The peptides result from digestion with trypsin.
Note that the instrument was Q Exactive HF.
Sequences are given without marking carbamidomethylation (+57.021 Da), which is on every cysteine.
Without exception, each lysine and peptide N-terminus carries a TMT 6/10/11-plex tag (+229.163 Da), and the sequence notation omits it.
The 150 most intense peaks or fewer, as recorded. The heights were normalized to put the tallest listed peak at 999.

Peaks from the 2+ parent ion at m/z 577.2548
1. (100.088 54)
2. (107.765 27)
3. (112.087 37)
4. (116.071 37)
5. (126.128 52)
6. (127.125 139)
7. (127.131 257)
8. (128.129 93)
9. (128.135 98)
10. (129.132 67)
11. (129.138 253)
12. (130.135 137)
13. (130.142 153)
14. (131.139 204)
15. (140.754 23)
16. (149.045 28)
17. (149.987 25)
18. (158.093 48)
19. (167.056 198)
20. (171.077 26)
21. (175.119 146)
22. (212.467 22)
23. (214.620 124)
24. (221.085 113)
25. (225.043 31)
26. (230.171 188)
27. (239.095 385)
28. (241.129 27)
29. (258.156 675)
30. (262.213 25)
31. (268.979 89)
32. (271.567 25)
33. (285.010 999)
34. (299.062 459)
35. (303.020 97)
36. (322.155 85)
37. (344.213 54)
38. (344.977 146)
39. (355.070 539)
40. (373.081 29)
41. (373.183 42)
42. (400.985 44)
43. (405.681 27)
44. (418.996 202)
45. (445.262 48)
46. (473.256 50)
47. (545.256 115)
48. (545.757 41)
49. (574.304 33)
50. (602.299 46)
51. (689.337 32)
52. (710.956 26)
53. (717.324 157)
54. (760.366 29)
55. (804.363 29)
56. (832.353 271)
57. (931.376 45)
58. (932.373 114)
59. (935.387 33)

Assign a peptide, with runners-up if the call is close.
NEEDDM[+15.9949]R
How sure: 0.99
Lower-ranked matches: none in contention

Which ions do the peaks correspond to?
112.087 is immonium R-NH3 | 126.128 is tag reporter | 127.125 is tag reporter | 127.131 is tag reporter | 128.129 is tag reporter | 128.135 is tag reporter | 129.132 is tag reporter | 129.138 is tag reporter | 130.135 is tag reporter | 130.142 is tag reporter | 131.139 is tag reporter | 158.093 is y1-NH3 | 175.119 is y1 | 230.171 is tag ion | 258.156 is y2-CH4SO | 322.155 is y2 | 344.213 is b1 | 373.183 is y3-CH4SO | 445.262 is a2 | 473.256 is b2 | 545.256 is prec-CH4SO^2 | 545.757 is prec-CH4SO^2 13C | 574.304 is a3 | 602.299 is b3 | 717.324 is b4 | 804.363 is a5 | 832.353 is b5